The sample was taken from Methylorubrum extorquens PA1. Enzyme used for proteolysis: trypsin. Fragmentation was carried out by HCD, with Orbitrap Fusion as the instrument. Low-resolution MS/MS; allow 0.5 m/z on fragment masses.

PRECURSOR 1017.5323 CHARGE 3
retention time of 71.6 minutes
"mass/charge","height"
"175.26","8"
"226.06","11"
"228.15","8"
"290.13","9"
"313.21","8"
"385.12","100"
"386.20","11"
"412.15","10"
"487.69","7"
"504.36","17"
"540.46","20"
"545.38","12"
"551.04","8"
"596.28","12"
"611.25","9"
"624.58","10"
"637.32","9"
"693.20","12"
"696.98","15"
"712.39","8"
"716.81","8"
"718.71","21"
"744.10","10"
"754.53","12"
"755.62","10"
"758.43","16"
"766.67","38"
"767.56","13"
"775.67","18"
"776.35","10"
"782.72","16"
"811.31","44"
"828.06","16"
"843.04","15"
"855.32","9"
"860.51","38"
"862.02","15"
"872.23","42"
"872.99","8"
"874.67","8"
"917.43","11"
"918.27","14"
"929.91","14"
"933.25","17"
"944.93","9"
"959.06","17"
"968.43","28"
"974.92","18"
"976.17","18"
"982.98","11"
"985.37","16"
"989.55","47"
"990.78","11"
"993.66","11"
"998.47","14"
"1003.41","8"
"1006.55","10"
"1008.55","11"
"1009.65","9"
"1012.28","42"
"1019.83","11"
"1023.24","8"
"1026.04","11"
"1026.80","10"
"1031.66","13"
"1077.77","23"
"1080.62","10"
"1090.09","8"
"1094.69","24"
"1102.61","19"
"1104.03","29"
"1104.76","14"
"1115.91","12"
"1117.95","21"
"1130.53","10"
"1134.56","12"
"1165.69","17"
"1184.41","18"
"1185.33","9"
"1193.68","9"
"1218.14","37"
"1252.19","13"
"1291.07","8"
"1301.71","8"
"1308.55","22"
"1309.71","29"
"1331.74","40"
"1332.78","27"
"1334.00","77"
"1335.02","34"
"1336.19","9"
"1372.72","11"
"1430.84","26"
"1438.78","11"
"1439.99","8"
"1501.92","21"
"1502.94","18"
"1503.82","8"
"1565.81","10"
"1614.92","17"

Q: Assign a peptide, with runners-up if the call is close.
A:
* RIDPETGQAGPADKLAVNDIGDVTLTLDR (99%)

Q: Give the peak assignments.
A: y1 175.26 | y2 290.13 | y4 504.36 | y9 989.55 | y10 1102.61 | y12 1331.74 | y13 1430.84 | y14 1501.92 | y15 1614.92 | y16++ 872.23 | y17++ 929.91 | y21++ 1077.77 | y26++ 1334.00 | b5 611.25 | b6 712.39 | b9 968.43 | b12 1193.68 | b13 1308.55 | b15++ 775.67 | b16++ 811.31 | b17++ 860.51 | b18++ 917.43 | b19++ 974.92 | b20++ 1031.66 | b22++ 1117.95 | b10-NH3 1008.55 | b15-H2O++ 766.67 | b3 or b7++ 385.12 | b28++ or y28-H2O++ 1438.78 | y12 13C 1332.78 | y14 13C 1502.94

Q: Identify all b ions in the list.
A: b5, b6, b9, b12, b13, b15, b16, b17, b18, b19, b20 and b22.

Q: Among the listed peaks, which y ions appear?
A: y1, y2, y4, y9, y10, y12, y13, y14, y15, y16, y17, y21 and y26.

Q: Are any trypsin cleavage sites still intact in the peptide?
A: 2 altogether: after R1 and K14.

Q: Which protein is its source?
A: Sulfate adenylyltransferase subunit 1 (cysN, A9W4X1), residues 370 to 398.